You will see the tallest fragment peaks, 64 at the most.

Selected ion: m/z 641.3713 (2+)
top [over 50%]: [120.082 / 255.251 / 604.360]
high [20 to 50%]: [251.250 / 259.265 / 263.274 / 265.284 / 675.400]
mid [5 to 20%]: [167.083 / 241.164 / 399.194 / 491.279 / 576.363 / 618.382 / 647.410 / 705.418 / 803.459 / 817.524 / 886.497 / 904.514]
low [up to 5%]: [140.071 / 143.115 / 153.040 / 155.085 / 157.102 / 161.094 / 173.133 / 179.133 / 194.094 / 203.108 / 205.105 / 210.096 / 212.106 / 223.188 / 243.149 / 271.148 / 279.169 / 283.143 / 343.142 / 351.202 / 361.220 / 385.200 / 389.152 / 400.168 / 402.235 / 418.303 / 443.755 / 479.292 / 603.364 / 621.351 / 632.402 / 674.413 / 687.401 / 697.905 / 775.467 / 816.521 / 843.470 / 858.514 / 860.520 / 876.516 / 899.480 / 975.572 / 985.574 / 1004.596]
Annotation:
279.169: y2
479.292: y4
491.279: b2
604.360: b3
675.400: b4
803.459: b5
904.514: b6
886.497: b6-H2O
985.574: b7-H2O
576.363: a3
647.410: a4
775.467: a5
876.516: a6
120.082: imm F
Candidates:
1. [TMTpro]-EGIAQTVFL, probability 95%
Chemical formula: C53[13C]7H97N11[15N]2O17; Theoretical neutral mass: 1280.7301 Da; Error: -1.6 ppm; Matched intensity: 43%; Cleavages seen: 6 of 8; Protein match: Glutathione synthetase (Gss, G3HAP7); Position in protein: 113-121; Taxon: Cricetulus griseus; Observed mass: 1280.728 Da; Order not shown by the fragments: E1-G2, F8-L9

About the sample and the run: Material from Cricetulus griseus was analysed. The sample: run type: fraction series; strain: CHO-K1 GS; material: cells; extract: tryptic peptides, high pH reversed-phase fraction; fraction: fraction 2. Protein digestion was performed with trypsin. Measured on timsTOF Pro.